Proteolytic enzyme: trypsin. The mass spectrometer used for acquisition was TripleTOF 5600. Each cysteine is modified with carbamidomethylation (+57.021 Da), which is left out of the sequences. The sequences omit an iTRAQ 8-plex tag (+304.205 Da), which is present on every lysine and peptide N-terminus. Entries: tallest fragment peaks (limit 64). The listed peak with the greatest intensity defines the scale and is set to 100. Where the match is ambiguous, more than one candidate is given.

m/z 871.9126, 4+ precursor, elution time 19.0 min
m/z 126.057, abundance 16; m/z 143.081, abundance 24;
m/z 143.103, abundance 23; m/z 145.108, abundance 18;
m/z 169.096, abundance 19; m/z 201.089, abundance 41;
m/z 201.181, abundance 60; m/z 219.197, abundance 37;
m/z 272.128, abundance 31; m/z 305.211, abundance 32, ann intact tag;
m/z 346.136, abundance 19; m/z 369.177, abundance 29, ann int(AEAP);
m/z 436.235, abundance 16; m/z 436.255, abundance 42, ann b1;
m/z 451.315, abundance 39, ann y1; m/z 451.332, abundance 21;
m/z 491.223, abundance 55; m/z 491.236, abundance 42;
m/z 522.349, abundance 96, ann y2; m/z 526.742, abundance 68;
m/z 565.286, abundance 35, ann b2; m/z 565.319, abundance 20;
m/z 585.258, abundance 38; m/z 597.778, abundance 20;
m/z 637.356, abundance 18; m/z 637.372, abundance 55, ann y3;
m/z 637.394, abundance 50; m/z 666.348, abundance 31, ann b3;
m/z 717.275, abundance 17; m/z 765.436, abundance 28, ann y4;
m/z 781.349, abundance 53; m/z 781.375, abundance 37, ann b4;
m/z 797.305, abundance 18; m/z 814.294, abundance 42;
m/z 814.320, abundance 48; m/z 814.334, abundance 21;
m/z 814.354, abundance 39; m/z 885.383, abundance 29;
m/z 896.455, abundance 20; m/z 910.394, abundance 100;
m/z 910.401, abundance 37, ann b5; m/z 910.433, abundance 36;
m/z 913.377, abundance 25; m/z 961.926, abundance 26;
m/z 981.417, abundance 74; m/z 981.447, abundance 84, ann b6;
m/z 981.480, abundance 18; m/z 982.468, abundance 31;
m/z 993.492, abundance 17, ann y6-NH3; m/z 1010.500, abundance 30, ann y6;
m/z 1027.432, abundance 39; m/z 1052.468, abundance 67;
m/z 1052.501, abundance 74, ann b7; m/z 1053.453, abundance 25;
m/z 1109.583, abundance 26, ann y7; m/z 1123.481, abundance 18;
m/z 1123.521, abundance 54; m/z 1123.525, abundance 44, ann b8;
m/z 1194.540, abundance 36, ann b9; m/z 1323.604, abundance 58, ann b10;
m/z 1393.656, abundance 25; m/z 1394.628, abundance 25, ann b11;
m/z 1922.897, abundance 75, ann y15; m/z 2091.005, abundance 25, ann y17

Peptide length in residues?
It contains 28 residues.

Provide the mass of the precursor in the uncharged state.
The calculation (m/z − 1.00728) × 4 returns 3483.621 Da.

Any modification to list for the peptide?
Modifications to report: none.

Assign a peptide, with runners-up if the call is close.
1) METDEAAAAEAPAPPSSTDNDVNMQDAK 99%